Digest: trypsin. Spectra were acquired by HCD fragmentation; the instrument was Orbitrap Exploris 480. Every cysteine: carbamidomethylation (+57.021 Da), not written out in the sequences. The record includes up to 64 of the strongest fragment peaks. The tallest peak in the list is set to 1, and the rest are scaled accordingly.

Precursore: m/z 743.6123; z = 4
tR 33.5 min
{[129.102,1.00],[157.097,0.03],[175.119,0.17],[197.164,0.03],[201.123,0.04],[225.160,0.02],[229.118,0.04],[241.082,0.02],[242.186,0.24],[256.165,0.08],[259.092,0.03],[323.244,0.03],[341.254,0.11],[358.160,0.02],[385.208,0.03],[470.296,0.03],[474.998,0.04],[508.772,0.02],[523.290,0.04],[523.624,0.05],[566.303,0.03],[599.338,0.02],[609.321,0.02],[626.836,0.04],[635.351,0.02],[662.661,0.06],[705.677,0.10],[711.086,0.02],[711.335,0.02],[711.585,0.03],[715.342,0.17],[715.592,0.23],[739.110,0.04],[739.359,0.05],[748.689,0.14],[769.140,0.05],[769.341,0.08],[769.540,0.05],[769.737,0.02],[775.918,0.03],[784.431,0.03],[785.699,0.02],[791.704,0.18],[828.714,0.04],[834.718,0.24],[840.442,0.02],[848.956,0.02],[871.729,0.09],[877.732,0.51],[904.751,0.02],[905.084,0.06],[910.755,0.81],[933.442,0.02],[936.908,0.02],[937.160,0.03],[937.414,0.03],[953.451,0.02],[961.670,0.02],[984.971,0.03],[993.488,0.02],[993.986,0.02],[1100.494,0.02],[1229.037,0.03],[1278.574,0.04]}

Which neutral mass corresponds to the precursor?
(m/z − 1.00728) × 4 = 2970.420 Da.

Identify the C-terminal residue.
It is arginine (R).

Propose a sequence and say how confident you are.
LKVEEEEECEEGQIPRPRPQHPER
Conf.: 99%

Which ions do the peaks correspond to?
- 910.755: y22(3+)
- 877.732: y21(3+)
- 242.186: b2
- 834.718: y20(3+)
- 715.592: y23(4+)+i
- 791.704: y19(3+)
- 715.342: y23(4+)
- 175.119: y1
- 748.689: y18(3+)
- 341.254: b3
- 705.677: y17(3+)
- 662.661: y16(3+)
- 739.359: parent-17(4+)
- 523.624: y13(3+)+i
- 626.836: y10-17(2+)
- 739.110: parent-18(4+)
- 523.290: y13(3+)
- 229.118: int VE
- 201.123: int VE-28
- 323.244: b3-18
- 259.092: int EE
- 566.303: y14(3+)
- 470.296: b4
- 775.918: y13-17(2+)
- 784.431: y13(2+)
- 984.971: y16-17(2+)
- 241.082: int EE-18
- 953.451: y23(3+)
- 840.442: y14-17(2+)
- 993.986: y16(2+)+i
- 225.160: b2-17
- 635.351: y10(2+)
- 508.772: y8(2+)
- 609.321: y15(3+)
- 358.160: int VEE
- 848.956: y14(2+)
- 599.338: b5
- 993.488: y16(2+)